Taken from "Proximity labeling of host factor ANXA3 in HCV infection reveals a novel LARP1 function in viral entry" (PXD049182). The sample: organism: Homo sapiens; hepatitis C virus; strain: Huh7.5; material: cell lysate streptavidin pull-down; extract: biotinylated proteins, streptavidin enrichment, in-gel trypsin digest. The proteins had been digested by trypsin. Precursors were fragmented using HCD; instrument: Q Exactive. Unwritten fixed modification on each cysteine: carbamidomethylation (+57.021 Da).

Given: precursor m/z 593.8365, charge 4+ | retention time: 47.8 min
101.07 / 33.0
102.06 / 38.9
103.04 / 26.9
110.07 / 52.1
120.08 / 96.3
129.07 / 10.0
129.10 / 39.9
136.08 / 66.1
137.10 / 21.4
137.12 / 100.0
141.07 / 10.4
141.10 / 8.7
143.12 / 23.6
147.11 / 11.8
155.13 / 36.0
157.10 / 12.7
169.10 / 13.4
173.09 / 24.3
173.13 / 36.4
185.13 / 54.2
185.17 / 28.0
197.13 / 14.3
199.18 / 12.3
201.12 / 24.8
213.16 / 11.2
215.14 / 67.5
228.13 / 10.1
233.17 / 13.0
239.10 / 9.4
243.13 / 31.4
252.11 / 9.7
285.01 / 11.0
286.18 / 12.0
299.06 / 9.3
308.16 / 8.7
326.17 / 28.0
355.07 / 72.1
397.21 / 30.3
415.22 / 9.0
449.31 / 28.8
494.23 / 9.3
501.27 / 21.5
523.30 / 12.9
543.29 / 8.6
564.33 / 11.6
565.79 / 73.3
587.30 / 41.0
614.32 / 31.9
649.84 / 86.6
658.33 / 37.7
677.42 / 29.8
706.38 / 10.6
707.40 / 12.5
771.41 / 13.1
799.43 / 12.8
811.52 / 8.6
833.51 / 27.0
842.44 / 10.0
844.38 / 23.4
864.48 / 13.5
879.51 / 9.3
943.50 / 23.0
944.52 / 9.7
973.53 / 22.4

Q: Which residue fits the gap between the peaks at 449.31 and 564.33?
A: gap=115.02; residue=aspartate (D); residue mass=115.03

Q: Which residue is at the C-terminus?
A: The residue is lysine (K).

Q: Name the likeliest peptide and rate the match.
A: R[Label:13C(6)15N(4)]LEAELAAHEPAIQGVLDTGK[Label:13C(6)15N(2)]K[Label:13C(6)15N(2)]
Confidence: very strong, 99%
Next best: -

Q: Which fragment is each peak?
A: {"101.07": "imm Q", "102.06": "imm E", "110.07": "imm H", "137.12": "y1-18", "155.13": "y1", "449.31": "y4", "501.27": "b9(2+)", "564.33": "y5", "565.79": "b10(2+)", "614.32": "b11(2+)", "649.84": "b12(2+)", "677.42": "y6", "706.38": "b13(2+)", "833.51": "y8", "864.48": "b8", "973.53": "y19-18(2+)"}

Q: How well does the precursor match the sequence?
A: The mass error is +4.2 ppm, as the calculated m/z is 593.8340.

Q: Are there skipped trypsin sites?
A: No, none.